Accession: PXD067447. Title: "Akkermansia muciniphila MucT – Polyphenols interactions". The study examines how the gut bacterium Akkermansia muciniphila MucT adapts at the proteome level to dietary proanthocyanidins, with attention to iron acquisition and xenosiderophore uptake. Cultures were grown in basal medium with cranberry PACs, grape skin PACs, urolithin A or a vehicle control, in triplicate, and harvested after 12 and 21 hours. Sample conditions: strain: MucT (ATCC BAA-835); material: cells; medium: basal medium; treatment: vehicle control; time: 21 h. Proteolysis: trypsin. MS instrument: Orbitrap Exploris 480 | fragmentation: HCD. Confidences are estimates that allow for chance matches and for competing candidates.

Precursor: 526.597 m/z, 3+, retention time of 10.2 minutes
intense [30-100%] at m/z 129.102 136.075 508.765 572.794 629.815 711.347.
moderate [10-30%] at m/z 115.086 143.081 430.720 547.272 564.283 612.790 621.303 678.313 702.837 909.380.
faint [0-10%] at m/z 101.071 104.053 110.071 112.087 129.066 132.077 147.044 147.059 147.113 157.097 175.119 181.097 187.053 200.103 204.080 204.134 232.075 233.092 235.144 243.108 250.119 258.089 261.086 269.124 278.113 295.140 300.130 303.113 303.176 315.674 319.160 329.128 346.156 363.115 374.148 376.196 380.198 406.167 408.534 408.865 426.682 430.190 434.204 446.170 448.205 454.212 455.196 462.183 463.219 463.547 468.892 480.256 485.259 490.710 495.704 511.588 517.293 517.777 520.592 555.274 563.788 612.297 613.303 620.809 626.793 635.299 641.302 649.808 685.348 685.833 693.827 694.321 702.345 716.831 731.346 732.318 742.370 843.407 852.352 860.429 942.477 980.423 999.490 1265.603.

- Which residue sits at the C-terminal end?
  Arginine, symbol R.

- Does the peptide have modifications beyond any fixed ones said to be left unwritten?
  Modifications to report: none.

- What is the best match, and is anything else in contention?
  GVYNQGVTEQGNRR, very strong, 99%

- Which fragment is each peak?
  [(711.347, "y12^2"), (629.815, "y11^2"), (136.075, "immonium Y"), (129.102, "a2"), (508.765, "y9^2"), (572.794, "y10^2"), (564.283, "y10-NH3^2"), (621.303, "y11-NH3^2"), (702.837, "y12-NH3^2"), (430.720, "y7^2"), (157.097, "b2"), (843.407, "y7-NH3"), (278.113, "YN internal"), (480.256, "y8^2"), (563.788, "y10-H2O^2"), (175.119, "y1"), (315.674, "y5^2"), (999.490, "y9-NH3"), (485.259, "y4-NH3"), (101.071, "immonium Q"), (742.370, "y6-NH3"), (243.108, "NQ internal"), (380.198, "y6^2"), (112.087, "immonium R-NH3"), (702.345, "b13^2"), (860.429, "y7"), (300.130, "NQG internal"), (693.827, "b13-NH3^2"), (250.119, "YN-CO internal"), (942.477, "y8-NH3"), (620.809, "y11-H2O^2"), (434.204, "b4"), (520.592, "parent-H2O^3")]

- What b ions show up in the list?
  b2, b4 and b13.

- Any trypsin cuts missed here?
  The count is 1, after R13.

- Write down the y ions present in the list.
  y1, y5, y6, y7, y8, y9, y10, y11 and y12.